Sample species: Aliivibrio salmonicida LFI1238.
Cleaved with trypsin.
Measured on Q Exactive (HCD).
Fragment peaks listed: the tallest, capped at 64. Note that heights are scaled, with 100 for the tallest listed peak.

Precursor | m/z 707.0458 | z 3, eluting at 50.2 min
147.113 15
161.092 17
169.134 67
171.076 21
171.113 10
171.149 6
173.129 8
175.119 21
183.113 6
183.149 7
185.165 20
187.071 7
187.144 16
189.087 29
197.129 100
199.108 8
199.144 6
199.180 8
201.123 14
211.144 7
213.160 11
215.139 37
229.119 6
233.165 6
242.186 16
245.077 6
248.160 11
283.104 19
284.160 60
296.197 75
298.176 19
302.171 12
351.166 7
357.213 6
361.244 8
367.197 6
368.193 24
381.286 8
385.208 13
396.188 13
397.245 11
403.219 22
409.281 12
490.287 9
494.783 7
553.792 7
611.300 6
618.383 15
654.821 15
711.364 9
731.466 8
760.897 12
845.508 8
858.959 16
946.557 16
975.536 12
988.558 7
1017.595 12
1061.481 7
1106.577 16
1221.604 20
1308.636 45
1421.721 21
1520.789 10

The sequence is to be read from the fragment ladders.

Precursor (3+) at m/z 707.0458: neutral mass 2118.116 Da.

In the y series, reading runs from the C-terminus and begins at water plus a proton (19.018):
y1 147.113: +128.095 = K
y2 248.160: +101.047 = T
y3 361.244: +113.084 = L/I
y4 490.287: +129.043 = E
y5 618.383: +128.096 = K
y6 731.466: +113.083 = L/I
y8 975.536: +244.070 = a mass that would fit D + E, or M(+15.99) + P
y9 1106.577: +131.041 = M
y10 1221.604: +115.027 = maybe D
y11 1308.636: +87.032 = S
y12 1421.721: +113.085 = L/I
y13 1520.789: +99.068 = V
Step from the final y ion to the whole peptide (MH+): 598.33 = residues not identified by this step

b-ion ladder, read starting at the N-terminus, from a single proton (1.007):
b2 189.087: +188.080 = a mass that would fit G + M, or S + T
b3 302.171: +113.084 = L/I
b4 403.219: +101.048 = T

Given the precursor mass, the b ion at 403.219 and the y ion at 1520.789 break bonds that are 196.12 apart: a mass that would fit P + V

Sequence with mass gaps: <gap 188.080>LT<gap 196.12>VLS<gap 115.027>M<gap 244.070>LKELTK. Leu and Ile weigh the same, so both are written L.

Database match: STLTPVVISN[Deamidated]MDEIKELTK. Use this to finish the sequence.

188.080: ST, 188.080 by calculation
196.12: PV, 196.121 by calculation
115.027: N[Deamidated], 115.027 by calculation
244.070: DE, 244.070 by calculation
The peptide's calculated mass is 2118.113 Da.

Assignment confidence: 0.99
What each peak is:
m/z 147.113: y(1)
m/z 248.160: y(2)
m/z 361.244: y(3)
m/z 490.287: y(4)
m/z 618.383: y(5)
m/z 731.466: y(6)
m/z 975.536: y(8)
m/z 1106.577: y(9)
m/z 553.792: y(9)^2+
m/z 1221.604: y(10)
m/z 611.300: y(10)^2+
m/z 1308.636: y(11)
m/z 654.821: y(11)^2+
m/z 1421.721: y(12)
m/z 711.364: y(12)^2+
m/z 1520.789: y(13)
m/z 760.897: y(13)^2+
m/z 858.959: y(15)^2+
m/z 189.087: b(2)
m/z 302.171: b(3)
m/z 403.219: b(4)
m/z 171.076: b(2)-H2O
m/z 284.160: b(3)-H2O
m/z 385.208: b(4)-H2O
m/z 161.092: a(2)
m/z 296.197: internal PVV
m/z 298.176: internal TPV
m/z 397.245: internal TPVV
m/z 409.281: internal PVVI